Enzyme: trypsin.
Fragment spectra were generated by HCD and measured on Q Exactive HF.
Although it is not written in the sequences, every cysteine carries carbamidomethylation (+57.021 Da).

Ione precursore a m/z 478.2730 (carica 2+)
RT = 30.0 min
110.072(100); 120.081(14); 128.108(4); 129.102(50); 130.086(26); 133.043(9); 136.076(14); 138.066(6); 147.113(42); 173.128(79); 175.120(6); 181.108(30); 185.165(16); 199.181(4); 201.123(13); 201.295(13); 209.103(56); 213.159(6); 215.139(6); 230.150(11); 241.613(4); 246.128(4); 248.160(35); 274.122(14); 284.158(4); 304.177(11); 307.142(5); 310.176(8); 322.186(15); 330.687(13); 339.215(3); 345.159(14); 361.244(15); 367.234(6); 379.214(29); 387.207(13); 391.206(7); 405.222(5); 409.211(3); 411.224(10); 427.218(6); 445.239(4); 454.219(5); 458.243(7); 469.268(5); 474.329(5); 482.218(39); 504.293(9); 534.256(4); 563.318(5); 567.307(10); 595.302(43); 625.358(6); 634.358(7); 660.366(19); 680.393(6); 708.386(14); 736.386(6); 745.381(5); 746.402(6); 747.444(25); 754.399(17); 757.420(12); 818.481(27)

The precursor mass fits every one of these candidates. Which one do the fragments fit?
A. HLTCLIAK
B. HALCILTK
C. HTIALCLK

HALCILTK, labeled B.

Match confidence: 0.99
Fragment assignments: 110.072 -> immonium H; 209.103 -> b2; 129.102 -> y1-H2O; 595.302 -> b5; 147.113 -> y1; 482.218 -> b4; 248.160 -> y2; 181.108 -> a2; 818.481 -> y7; 130.086 -> y1-NH3; 747.444 -> y6; 361.244 -> y3; 322.186 -> b3; 274.122 -> int. LC; 345.159 -> int. ALC; 708.386 -> b6; 387.207 -> int. LCI; 230.150 -> y2-H2O; 304.177 -> b3-H2O; 567.307 -> a5; 133.043 -> immonium C(cam); 634.358 -> y5; 458.243 -> int. ALCI; 680.393 -> a6; 215.139 -> int. LT; 469.268 -> precursor-H2O++; 474.329 -> y4; 405.222 -> b7++; 454.219 -> a4; 241.613 -> b4++; 246.128 -> int. LC-CO